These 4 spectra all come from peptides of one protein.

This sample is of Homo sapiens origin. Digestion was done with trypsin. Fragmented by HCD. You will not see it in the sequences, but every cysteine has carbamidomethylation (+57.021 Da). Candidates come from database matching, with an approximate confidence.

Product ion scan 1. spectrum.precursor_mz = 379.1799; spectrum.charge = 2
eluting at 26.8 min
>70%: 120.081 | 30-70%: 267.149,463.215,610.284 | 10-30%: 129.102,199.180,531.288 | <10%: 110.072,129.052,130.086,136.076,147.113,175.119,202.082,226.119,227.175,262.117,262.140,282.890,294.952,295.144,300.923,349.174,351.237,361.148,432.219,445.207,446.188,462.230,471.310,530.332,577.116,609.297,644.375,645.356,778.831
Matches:
#1 FFNSN[Deamidated]K: 99%
Assignments:
147.113: y1
262.140: y2
349.174: y3
463.215: y4
610.284: y5
295.144: b2
129.102: y1-H2O
130.086: y1-NH3
445.207: y4-H2O
446.188: y4-NH3
267.149: a2
202.082: internal NS
262.117: internal FN
120.081: imm F

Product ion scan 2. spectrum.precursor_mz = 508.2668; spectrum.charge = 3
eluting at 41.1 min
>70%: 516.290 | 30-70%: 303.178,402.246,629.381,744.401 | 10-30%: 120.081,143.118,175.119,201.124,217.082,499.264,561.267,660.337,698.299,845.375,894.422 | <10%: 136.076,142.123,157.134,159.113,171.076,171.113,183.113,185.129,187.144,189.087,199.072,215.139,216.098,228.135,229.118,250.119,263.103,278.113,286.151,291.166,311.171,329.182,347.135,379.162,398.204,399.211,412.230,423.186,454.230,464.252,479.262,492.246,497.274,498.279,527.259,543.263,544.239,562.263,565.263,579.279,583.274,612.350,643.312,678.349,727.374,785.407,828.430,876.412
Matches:
#1 LTNYSVTDLNVQR: 99%
Assignments:
175.119: y1
303.178: y2
402.246: y3
516.290: y4
744.401: y6
215.139: b2
329.182: b3
492.246: b4
579.279: b5
678.349: b6
894.422: b8
286.151: y2-NH3
498.279: y4-H2O
499.264: y4-NH3
612.350: y5-NH3
727.374: y6-NH3
828.430: y7-NH3
464.252: y8-NH3++
311.171: b3-H2O
561.267: b5-H2O
660.337: b6-H2O
876.412: b8-H2O
187.144: a2
183.113: internal VT-H2O
189.087: internal TD-CO
199.072: internal TD-H2O
201.124: internal VT
216.098: internal TN
217.082: internal TD
228.135: internal LN
229.118: internal DL
250.119: internal NY-CO
278.113: internal NY
379.162: internal TNY
136.076: imm Y

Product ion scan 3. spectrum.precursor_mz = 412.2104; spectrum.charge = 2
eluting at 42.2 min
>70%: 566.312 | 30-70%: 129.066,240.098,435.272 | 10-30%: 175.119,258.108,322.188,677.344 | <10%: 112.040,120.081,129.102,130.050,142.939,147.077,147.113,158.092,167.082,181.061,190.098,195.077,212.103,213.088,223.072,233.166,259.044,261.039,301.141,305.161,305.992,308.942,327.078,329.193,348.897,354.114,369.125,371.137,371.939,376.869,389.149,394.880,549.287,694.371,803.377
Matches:
#1 [Acetyl]-SQMLFR: 99%
Assignments:
175.119: y1
322.188: y2
435.272: y3
566.312: y4
694.371: y5
130.050: b1
258.108: b2
389.149: b3
158.092: y1-NH3
305.161: y2-NH3
549.287: y4-NH3
677.344: y5-NH3
240.098: b2-H2O
371.137: b3-H2O
120.081: imm F

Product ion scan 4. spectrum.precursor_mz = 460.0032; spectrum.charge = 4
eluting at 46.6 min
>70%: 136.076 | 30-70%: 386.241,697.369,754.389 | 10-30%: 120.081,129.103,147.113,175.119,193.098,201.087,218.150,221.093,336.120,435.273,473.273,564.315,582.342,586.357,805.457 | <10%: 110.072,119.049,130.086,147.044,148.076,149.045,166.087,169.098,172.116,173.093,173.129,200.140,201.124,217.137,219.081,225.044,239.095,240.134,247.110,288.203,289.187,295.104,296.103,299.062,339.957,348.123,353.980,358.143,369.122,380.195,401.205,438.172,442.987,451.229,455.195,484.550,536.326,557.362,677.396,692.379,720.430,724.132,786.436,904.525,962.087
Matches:
#1 AIHELIQVM[Oxidation]AELSPAAK: 99%
Assignments:
147.113: y1
218.150: y2
289.187: y3
386.241: y4
473.273: y5
586.357: y6
786.436: y8
451.229: b4
564.315: b5
677.396: b6
805.457: b7
904.525: b8
129.103: y1-H2O
130.086: y1-NH3
200.140: y2-H2O
201.124: y2-NH3
240.134: internal PAA
348.123: internal M[Oxidation]AE
380.195: internal IHE
401.205: internal AELS
110.072: imm H

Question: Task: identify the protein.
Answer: Interferon gamma (IFNG, P01579).

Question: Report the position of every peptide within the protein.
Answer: FFNSNK (104-109), LTNYSVTDLNVQR (118-130), AIHELIQVMAELSPAAK (132-148), SQMLFR (155-160).

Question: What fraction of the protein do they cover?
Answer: The covered part amounts to 42 of 166 residues (25%).